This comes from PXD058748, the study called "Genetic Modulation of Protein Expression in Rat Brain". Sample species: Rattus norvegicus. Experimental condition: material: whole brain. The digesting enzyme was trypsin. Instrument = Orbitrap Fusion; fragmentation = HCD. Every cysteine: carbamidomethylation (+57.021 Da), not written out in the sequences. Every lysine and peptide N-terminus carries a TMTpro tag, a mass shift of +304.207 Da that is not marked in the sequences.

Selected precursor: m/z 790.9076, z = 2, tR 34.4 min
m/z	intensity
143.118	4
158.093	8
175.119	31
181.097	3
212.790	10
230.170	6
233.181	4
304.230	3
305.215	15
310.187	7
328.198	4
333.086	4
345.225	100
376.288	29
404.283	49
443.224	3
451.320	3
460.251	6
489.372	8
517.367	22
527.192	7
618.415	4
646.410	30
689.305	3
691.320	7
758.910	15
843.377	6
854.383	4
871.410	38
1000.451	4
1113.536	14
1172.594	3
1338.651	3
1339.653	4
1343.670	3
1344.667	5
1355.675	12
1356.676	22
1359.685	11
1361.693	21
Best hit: VIEPM[Oxidation]ACDGLR - 0.99
Modifications: oxidation on M5
Chemical formula: C60[13C]7H114N16[15N]2O21S2
Calculated mass: 1579.8023 Da
Precursor error: -1.0 ppm
Bonds covered: 7 of 10
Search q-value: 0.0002
Protein: Plasma membrane calcium-transporting ATPase 2 (Atp2b2, P11506)
Location: 660-670
Residues whose order the peaks leave open: P4-M5, A6-C7, G9-L10
Fragment annotation: 345.23 is y(3); 404.28 is b(1); 871.41 is y(8)-CH4SO; 175.12 is y(1); 646.41 is b(3); 376.29 is a(1); 517.37 is b(2); 758.91 is parent-CH4SO^2+; 305.22 is intact tag; 1113.54 is y(10)-CH4SO; 158.09 is y(1)-NH3; 489.37 is a(2); 691.32 is y(6); 460.25 is y(4); 618.42 is a(3); 1000.45 is y(9)-CH4SO; 328.20 is y(3)-NH3; 333.09 is internal CDG; 443.22 is y(4)-NH3; 1172.59 is b(8)-CH4SO